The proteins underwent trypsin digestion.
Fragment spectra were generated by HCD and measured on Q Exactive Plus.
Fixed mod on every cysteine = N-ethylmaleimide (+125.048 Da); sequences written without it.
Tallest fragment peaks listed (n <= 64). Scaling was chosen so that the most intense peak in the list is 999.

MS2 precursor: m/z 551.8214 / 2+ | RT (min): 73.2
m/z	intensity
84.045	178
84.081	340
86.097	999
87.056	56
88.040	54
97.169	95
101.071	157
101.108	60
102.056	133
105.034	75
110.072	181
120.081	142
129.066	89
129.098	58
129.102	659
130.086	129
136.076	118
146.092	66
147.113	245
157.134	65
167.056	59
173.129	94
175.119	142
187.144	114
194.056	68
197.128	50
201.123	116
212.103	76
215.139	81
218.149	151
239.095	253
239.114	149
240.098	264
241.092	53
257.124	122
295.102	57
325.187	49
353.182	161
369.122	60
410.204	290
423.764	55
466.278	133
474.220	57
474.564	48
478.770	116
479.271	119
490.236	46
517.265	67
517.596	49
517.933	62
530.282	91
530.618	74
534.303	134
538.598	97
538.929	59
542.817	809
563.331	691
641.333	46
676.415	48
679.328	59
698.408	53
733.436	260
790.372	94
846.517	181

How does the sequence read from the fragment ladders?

The precursor ion (m/z 551.8214, charge 2+) has a neutral mass of 1101.628 Da.

y ions, from the C-terminus, starting at water plus a proton (19.018):
y1 147.113: +128.095 = K
y3 466.278: +319.165 = perhaps R + Y (order unknown)
y4 563.331: +97.053 = P
y5 676.415: +113.084 = L/I
y6 733.436: +57.021 = G
y7 846.517: +113.081 = L/I
From the final y ion to the whole peptide (MH+): 256.12 = possibly Q + Q

Partial sequence: [256.12 Da]LGLP[319.165 Da]K. Mass does not tell L from I, so L stands for either.

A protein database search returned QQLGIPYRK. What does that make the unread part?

The gap of 256.12 is QQ, calculated 256.117.
The gap of 319.165 is YR, calculated 319.164.
Its calculated mass is 1101.629 Da, and the precursor gives 1101.628.

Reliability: near certain
Annotation:
ion	m/z
immonium Q-NH3	84.045
immonium K-NH3	84.081
immonium L/I	86.097
a1	101.071
immonium K	101.108
y1-H2O	129.102
y1-NH3	130.086
immonium Y	136.076
y1	147.113
b2-H2O	239.114
b2-NH3	240.098
b2	257.124
b3-NH3	353.182
b4-NH3	410.204
y7++	423.764
y3	466.278
b8++	478.770
b8++ isotope	479.271
p-H2O++	542.817
y4	563.331
y5	676.415
y6	733.436
y7	846.517